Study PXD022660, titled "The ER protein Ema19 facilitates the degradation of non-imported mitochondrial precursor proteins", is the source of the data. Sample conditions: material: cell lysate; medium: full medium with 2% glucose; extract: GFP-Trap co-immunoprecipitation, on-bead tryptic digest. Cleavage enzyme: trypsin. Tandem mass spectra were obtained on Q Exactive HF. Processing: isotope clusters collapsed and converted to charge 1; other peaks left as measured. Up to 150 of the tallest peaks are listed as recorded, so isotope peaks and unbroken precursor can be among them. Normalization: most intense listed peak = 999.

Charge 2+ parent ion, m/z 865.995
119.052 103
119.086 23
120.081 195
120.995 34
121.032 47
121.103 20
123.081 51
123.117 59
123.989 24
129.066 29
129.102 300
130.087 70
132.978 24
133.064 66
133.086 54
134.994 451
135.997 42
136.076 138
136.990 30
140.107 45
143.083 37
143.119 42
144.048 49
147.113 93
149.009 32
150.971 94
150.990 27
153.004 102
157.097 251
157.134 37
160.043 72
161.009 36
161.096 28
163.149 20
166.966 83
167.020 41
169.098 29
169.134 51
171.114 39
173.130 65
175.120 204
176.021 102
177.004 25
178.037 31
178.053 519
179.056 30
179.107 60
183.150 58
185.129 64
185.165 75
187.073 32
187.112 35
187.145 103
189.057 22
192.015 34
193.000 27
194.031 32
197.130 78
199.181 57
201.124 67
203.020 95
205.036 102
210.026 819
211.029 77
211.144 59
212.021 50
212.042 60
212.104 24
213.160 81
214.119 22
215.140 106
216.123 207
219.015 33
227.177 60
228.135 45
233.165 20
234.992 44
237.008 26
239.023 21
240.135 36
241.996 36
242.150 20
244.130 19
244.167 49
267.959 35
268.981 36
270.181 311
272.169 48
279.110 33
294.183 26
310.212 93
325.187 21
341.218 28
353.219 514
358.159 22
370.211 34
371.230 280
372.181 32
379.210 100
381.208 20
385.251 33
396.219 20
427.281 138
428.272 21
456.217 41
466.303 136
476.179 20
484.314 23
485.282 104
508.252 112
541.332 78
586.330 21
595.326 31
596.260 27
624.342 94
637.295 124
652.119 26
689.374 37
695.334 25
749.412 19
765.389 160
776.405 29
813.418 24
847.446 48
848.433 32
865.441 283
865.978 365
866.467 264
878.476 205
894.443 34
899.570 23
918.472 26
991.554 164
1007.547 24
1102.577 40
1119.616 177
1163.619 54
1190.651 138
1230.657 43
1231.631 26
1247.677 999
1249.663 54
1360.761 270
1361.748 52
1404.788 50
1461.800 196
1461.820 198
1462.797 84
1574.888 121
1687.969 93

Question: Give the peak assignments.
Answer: 175.12 -> y1 +R, 379.21 -> y3 +GF, 508.25 -> y4 +E, 637.30 -> y5 +E, 765.39 -> y6 +K, 878.48 -> y7 +L, 991.55 -> y8 +L, 1119.62 -> y9 +Q, 1190.65 -> y10 +A, 1247.68 -> y11 +G, 624.34 -> y11 2+, 1360.76 -> y12 +I, 1461.80 -> y13 +T, 1574.89 -> y14 +I, 157.10 -> b1 +(carb)-I, 270.18 -> b2 +I, 371.23 -> b3 +T, 484.31 -> b4 +I, 541.33 -> b5 +G, 1230.66 -> y11-NH3, 353.22 -> b3-H2O, 466.30 -> b4-H2O, 129.10 -> a1, 129.07 -> internal GA, 143.12 -> internal IG-CO, 171.11 -> internal IG, 187.07 -> internal EG, 187.15 -> internal IT-CO, 197.13 -> internal IT-H2O, 199.18 -> internal LL-CO, 215.14 -> internal IT, 227.18 -> internal LL, 242.15 -> internal QL, 370.21 -> internal IGAQ, 120.08 -> F immonium, 1462.80 -> y13 isotope

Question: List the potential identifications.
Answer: (carb)-IITIGAQLLKEEGFR [90%]

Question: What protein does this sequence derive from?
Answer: Succinate/fumarate mitochondrial transporter (SFC1, P33303, Saccharomyces cerevisiae), residues 259 to 273.

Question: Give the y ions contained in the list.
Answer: y1, y3, y4, y5, y6, y7, y8, y9, y10, y11, y12, y13 and y14.

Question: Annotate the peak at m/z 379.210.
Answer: What appears at m/z 379.210 is y3, namely the last 3 residues (GFR), charge 1+.